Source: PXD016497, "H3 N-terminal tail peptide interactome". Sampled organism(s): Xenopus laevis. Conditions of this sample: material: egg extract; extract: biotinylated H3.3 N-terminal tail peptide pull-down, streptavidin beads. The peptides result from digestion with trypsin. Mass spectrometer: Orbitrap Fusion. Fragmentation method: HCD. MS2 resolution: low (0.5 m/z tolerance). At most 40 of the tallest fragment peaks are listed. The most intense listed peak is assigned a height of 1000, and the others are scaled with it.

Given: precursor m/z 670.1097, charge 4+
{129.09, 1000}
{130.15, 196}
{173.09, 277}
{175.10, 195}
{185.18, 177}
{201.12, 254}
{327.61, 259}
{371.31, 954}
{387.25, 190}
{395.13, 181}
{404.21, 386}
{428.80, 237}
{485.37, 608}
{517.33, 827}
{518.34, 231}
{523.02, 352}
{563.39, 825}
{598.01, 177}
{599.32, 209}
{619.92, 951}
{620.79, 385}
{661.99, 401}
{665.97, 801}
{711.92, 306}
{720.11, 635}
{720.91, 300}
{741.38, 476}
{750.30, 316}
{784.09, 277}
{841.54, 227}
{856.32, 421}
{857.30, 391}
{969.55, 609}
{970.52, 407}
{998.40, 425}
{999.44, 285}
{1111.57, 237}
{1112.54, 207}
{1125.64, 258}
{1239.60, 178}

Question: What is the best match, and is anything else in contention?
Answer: (pyro)-QATEQAKEEIKTVLGVLDSHLQTR (0.99)

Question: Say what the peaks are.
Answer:
y(1): 175.10
y(3): 404.21
y(4): 517.33
y(5)²⁺: 327.61
y(6): 741.38
y(7): 856.32
y(7)²⁺: 428.80
y(8)²⁺: 485.37
y(10): 1125.64
y(10)²⁺: 563.39
y(11)²⁺: 619.92
y(13)²⁺: 720.11
y(14)²⁺: 784.09
y(14)³⁺: 523.02
b(9): 998.40
b(10): 1111.57
b(11): 1239.60
y(3)-NH3: 387.25
b(4)-H2O: 395.13
b(12)-H2O²⁺: 661.99
y(16)-H2O³⁺ or y(16)-NH3³⁺: 598.01
y(8) or y(17)²⁺: 969.55
p-H2O⁴⁺: 665.97
y(4)+i: 518.34
b(9)+i: 999.44
b(10)+i: 1112.54

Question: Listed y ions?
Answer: y1, y3, y4, y5, y6, y7, y8, y10, y11, y13 and y14.